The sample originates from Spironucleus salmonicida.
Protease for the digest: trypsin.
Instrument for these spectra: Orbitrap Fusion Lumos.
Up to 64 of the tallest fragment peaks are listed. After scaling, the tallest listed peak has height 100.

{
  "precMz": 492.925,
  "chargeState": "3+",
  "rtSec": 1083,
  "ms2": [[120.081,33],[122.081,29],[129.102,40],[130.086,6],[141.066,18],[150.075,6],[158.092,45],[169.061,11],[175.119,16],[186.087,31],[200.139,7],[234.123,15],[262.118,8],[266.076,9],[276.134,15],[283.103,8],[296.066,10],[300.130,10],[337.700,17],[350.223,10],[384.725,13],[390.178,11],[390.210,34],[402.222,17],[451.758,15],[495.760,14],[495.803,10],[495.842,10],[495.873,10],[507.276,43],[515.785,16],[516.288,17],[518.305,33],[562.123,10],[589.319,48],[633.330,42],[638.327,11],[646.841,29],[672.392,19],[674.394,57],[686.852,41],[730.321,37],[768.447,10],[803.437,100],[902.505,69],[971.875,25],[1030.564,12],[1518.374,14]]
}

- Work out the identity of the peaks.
  y1 +R	175.119
y3 +NT	390.210
y4 +K	518.305
y6 +GV	674.394
y6++	337.700
y7 +E	803.437
y7++	402.222
y8 +V	902.505
y8++	451.758
y9 +Q	1030.564
y9++	515.785
y10++ +F	589.319
b2 +NA	186.087
b3 +N	300.130
y9-NH3++	507.276
b2-NH3	169.061
b3-NH3	283.103
a2	158.092
int NF-CO	234.123
int NF	262.118
int FQ	276.134
int NFQ	390.178
imm F	120.081
y9++ isotope	516.288

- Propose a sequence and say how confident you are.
  NANFQVEGVKNTR
Posterior probability: 99%

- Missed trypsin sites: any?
  1 altogether: after K10.

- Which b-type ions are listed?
  b2 and b3.

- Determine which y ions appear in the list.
  y1, y3, y4, y6, y7, y8, y9 and y10.

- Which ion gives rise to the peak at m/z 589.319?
  m/z 589.319 is labelled y10++, which refers to the last 10 residues (FQVEGVKNTR), charge 2+.